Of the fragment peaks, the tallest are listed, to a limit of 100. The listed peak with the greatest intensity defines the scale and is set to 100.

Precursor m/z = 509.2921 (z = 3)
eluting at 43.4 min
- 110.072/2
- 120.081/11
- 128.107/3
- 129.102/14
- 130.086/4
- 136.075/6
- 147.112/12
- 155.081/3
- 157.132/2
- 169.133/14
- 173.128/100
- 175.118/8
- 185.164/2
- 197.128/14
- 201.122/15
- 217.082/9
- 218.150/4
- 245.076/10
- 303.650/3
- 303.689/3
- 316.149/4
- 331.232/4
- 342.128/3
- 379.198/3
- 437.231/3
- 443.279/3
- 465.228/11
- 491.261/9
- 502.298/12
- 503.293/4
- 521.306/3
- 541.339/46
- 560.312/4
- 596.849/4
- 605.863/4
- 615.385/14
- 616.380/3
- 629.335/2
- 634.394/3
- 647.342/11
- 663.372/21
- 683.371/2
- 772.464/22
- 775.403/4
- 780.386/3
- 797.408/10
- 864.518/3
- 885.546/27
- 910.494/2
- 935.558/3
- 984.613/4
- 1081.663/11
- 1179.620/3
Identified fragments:
147.112 → y1 +K
218.150 → y2 +A
331.232 → y3 +L
772.464 → y7
885.546 → y8 +I
443.279 → y8(2+)
984.613 → y9 +V
1081.663 → y10 +P
541.339 → y10(2+)
605.863 → y11(2+) +E
663.372 → y12(2+) +D
201.122 → b2 +SI
316.149 → b3 +D
129.102 → y1-18
130.086 → y1-17
596.849 → y11-18(2+)
173.128 → a2
503.293 → precursor-18(3+)
169.133 → int PV-28
197.128 → int PV
217.082 → int DE-28
245.076 → int DE
342.128 → int DEP
Candidate sequences:
#1 SIDEPVIGLRDLAK | very strong, 99%
Calculated monoisotopic mass: 1524.8512 Da
Error: +2.2 ppm
Explained intensity: 70%
Backbone bonds with an ion: 9 of 13
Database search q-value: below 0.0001
Protein: Cytochrome d terminal oxidase subunit 1 (C5615_35375, A0A2S8I306)
Location: 301-314
Observed mass: 1524.854 Da
Order not fixed by the main ion series: S1-I2, G8-D11

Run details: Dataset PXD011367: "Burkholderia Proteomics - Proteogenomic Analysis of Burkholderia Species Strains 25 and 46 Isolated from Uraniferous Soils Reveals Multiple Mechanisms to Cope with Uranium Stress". The sample was obtained from Burkholderia sp. H5.7(2011). Experimental condition: strain: SRS-46; genome: SAMN08567954; material: cells; treatment: untreated (no uranium); dose: 0 µM uranium; time: 1 day; medium: 4 M medium with 0.04% yeast extract. Digestion of the proteins employed trypsin. The experiment used Q Exactive as its mass spectrometer.